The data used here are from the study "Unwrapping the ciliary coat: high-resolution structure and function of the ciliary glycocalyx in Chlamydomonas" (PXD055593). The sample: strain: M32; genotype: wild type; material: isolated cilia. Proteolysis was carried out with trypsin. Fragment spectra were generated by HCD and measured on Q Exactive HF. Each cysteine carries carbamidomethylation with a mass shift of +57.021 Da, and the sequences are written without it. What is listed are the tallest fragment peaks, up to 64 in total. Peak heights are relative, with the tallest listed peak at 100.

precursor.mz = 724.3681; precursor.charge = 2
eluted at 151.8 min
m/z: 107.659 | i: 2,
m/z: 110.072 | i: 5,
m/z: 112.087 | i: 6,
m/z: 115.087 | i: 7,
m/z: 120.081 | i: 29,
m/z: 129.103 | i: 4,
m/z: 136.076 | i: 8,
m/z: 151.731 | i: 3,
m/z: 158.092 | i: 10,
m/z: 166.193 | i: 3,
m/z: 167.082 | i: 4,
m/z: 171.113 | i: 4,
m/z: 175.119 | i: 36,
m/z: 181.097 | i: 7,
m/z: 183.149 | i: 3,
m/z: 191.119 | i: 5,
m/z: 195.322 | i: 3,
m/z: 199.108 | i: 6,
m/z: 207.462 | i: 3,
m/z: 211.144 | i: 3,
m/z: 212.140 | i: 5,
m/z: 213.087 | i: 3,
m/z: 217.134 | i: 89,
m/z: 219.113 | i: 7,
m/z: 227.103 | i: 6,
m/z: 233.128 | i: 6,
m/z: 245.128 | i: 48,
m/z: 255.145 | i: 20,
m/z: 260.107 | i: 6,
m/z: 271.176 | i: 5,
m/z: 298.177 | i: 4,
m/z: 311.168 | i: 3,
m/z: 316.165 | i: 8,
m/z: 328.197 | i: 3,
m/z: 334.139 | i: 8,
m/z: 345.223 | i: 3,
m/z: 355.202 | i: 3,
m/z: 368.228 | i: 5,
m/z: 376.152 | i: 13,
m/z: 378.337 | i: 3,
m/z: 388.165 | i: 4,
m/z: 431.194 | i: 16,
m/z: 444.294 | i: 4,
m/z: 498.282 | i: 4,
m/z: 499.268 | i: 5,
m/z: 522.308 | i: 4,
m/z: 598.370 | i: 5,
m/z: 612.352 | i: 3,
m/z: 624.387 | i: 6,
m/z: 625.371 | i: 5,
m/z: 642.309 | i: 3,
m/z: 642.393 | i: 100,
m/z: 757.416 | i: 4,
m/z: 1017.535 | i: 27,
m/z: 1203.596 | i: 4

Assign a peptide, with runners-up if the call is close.
PFADPYDPTVGLR [0.99]

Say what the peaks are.
175.119	y(1)
345.223	y(3)
444.294	y(4)
642.393	y(6)
757.416	y(7)
1017.535	y(9)
1203.596	y(11)
245.128	b(2)
316.165	b(3)
431.194	b(4)
158.092	y(1)-NH3
271.176	y(2)-NH3
328.197	y(3)-NH3
624.387	y(6)-H2O
625.371	y(6)-NH3
217.134	a(2)
171.113	internal-GL
181.097	internal-PT-H2O
191.119	internal-FA-CO
199.108	internal-PT
213.087	internal-DP
219.113	internal-FA
298.177	internal-PTV
334.139	internal-FAD
376.152	internal-DPY
112.087	imm(R-NH3)
120.081	imm(F)
136.076	imm(Y)

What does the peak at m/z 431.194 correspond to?
Identity of m/z 431.194: b(4) - the first 4 residues (PFAD), charge 1+.

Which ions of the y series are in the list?
y1, y3, y4, y6, y7, y9 and y11.

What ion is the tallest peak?
mz=642.393; ion=y(6); description=the last 6 residues (PTVGLR), charge 1+